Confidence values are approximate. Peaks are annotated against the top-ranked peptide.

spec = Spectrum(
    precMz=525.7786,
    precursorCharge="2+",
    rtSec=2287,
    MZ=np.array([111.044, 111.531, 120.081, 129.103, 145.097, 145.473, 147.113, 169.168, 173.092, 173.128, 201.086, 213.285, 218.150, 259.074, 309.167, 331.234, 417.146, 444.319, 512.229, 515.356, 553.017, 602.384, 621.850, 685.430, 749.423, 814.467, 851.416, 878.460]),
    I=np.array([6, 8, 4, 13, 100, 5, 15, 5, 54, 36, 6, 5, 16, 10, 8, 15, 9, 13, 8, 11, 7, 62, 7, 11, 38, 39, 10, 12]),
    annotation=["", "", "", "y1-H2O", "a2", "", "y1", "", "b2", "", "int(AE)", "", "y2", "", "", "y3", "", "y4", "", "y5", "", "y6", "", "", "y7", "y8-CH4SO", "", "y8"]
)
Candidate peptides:
- TAEM[Oxidation]SALLAK: 0.99
Modifications: oxidation on M4 | Formula: C44H79N11O16S | Calculated mass: 1049.5427 Da | Error: -0.0 ppm | Cleavages seen: 8 of 9 | Species: Homo sapiens | Measured neutral mass: 1049.543 Da | Residues the ladder does not order: T1-A2

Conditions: Source species: Homo sapiens. The digest was prepared with trypsin. Acquired with HCD fragmentation.